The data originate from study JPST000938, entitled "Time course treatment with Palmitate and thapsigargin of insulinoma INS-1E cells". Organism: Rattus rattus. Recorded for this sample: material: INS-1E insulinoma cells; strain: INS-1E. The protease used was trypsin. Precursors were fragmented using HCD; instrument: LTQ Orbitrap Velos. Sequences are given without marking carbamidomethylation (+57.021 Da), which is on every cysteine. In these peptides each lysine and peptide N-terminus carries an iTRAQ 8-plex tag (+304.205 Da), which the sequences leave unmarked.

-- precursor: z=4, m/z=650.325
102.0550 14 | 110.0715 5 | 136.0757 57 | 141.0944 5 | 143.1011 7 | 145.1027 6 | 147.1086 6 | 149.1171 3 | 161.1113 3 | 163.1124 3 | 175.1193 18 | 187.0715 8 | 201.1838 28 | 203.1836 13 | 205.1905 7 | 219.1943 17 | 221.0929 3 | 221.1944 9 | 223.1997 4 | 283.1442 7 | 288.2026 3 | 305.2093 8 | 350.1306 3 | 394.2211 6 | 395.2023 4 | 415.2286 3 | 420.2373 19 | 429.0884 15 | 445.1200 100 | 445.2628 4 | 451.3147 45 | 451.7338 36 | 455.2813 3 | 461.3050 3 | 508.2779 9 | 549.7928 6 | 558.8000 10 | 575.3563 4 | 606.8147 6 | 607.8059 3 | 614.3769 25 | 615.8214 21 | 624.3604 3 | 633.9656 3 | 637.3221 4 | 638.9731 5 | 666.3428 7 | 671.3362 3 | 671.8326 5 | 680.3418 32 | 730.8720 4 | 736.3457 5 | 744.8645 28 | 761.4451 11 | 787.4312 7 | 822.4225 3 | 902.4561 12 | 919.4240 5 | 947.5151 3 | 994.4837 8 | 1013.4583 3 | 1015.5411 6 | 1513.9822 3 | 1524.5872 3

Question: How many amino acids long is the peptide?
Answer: The peptide is 16 residues long.

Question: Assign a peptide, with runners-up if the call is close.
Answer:
  RNPDDITNEEYGEFYK (firm, 99%)

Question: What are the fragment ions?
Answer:
102.0550	immonium E
136.0757	immonium Y
187.0715	GE internal
221.0929	YG internal
305.2093	cleaved tag
350.1306	EYG internal
394.2211	b4^2
451.3147	y1
451.7338	b5^2
461.3050	b1
508.2779	b6^2
549.7928	b7-18^2
558.8000	b7^2
575.3563	b2
606.8147	b8-18^2
614.3769	y2
615.8214	b8^2
671.3362	b9-18^2
671.8326	b9-17^2
680.3418	b9^2
736.3457	b10-17^2
744.8645	b10^2
761.4451	y3
787.4312	b4
902.4561	b5
919.4240	b13^2
947.5151	y5
1015.5411	b6

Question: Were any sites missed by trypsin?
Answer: Yes: after R1 (1 in all).

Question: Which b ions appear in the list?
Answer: b1, b2, b4, b5, b6, b7, b8, b9, b10 and b13.